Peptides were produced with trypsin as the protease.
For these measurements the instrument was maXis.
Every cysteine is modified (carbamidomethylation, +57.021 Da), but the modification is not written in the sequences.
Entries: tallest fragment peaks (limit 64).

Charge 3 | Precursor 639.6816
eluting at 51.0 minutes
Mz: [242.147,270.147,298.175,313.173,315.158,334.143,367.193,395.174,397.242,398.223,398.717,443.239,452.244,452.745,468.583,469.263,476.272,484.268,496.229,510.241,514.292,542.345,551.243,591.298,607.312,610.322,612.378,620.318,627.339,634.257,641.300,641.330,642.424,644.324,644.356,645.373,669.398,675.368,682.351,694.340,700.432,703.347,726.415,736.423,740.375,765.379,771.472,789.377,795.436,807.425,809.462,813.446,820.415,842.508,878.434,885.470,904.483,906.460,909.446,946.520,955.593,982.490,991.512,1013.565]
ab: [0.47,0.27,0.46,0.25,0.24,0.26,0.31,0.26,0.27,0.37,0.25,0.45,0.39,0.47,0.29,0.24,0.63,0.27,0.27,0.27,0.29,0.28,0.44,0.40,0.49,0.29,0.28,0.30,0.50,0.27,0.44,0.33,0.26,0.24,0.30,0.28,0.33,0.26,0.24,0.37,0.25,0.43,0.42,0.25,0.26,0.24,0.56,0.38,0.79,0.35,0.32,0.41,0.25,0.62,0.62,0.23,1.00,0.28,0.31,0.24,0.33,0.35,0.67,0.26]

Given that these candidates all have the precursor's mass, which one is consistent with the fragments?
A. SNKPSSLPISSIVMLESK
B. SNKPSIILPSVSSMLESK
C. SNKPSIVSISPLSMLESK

Candidate C, SNKPSIVSISPLSMLESK. Matched b and y ions by option: 2 for A, 4 for B and 11 for C.

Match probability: 99%
Peak annotations: 476.272: y4, 607.312: y5, 694.340: y6, 807.425: y7, 904.483: y8, 452.745: y8++, 991.512: y9, 627.339: b6, 726.415: b7, 813.446: b8, 1013.565: b10, 610.322: b6-NH3, 795.436: b8-H2O, 398.223: b8-H2O++, 398.717: b8-NH3++, 298.175: int PSI, 397.242: int PSIV